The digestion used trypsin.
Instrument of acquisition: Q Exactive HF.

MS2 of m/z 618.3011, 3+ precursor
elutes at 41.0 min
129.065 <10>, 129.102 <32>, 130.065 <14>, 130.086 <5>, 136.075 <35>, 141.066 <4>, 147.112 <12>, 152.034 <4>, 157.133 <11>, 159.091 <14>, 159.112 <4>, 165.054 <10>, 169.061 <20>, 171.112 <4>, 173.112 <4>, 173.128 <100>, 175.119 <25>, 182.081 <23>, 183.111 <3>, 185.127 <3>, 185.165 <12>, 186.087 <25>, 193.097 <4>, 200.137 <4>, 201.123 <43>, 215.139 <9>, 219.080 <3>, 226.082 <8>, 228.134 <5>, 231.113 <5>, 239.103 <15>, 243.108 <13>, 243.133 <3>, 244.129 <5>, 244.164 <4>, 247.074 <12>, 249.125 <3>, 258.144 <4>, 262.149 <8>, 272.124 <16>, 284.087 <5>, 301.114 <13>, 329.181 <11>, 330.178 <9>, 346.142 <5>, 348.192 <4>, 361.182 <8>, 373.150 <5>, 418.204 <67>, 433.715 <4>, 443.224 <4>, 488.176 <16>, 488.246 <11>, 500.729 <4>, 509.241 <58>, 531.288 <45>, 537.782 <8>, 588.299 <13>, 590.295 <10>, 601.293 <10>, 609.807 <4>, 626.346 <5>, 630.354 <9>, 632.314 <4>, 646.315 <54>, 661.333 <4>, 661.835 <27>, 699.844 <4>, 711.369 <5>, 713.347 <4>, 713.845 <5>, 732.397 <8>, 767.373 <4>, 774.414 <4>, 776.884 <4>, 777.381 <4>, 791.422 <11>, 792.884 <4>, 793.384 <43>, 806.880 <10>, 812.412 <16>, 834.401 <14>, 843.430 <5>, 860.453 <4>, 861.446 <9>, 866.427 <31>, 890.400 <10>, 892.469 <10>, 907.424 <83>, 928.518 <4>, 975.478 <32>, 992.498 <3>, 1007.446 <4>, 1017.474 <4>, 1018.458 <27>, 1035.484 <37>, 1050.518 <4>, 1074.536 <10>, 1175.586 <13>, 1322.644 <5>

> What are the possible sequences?
GQDMVFTVYGEHWRK, confident

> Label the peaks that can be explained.
y1 +K 147.112, y4 +HWR 626.346, y6 +GE 812.412, y7 +Y 975.478, y7²⁺ 488.246, y8 +V 1074.536, y8²⁺ 537.782, y9 +T 1175.586, y9²⁺ 588.299, y10 +F 1322.644, y10²⁺ 661.835, y11²⁺ +V 711.369, y12²⁺ +M 776.884, y13²⁺ +D 834.401, b2 +GQ 186.087, b3 +D 301.114, y1-H2O 129.102, y1-NH3 130.086, b2-NH3 169.061, b3-NH3 284.087, internal VFT-H2O 330.178, internal DMV 346.142, internal VFT 348.192, imm. Y 136.075, imm. W 159.091, y12²⁺+i 777.381